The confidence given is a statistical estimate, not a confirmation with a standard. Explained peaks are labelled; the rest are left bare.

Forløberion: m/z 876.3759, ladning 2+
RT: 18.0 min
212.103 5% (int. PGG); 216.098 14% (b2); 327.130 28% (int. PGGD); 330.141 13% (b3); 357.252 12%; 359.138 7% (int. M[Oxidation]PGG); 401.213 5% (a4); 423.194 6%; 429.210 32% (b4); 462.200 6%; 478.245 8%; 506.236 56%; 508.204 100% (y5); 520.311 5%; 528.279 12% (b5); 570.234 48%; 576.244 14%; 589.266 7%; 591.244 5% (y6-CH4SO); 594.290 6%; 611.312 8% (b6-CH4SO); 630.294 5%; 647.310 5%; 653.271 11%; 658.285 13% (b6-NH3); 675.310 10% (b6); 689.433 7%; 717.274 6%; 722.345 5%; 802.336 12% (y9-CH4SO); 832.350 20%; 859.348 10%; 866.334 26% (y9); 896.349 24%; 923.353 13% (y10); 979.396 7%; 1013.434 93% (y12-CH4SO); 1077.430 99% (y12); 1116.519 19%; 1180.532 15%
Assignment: NTNVVM[Oxidation]PGGPGGM[Oxidation]PGGDY
P(correct): 90%
Close rivals: none in contention
PTMs: oxidation on M6 and oxidation on M13
Molecular formula: C72H110N20O27S2
Monoisotopic mass: 1750.7291 Da
Matched intensity: 62%
Bonds covered: 8 of 17
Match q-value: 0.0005
Source protein: Uncharacterized protein (PPAR00522_LOCUS17685, A0A7S0VJG3)
Location: 568-585
Precursor neutral mass: 1750.737 Da

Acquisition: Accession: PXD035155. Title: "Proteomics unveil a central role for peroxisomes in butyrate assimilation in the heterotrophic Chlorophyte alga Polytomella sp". This one is from Polytomella sp. SAG 198.80. The study asks which metabolic pathways let the non-photosynthetic green alga Polytomella sp. assimilate butyrate, a volatile fatty acid found in dark fermentation effluents. Cells were grown on acetate or butyrate at 1 gC/L, sampled in exponential phase and compared by label-free quantitative proteomics, with three biological replicates per carbon source. Conditions of this sample: strain: SAG 198.80; material: cells; medium: HAP medium with acetate (1 gC/L); time: exponential growth phase. The protease used was trypsin. The instrument used was Q Exactive HF.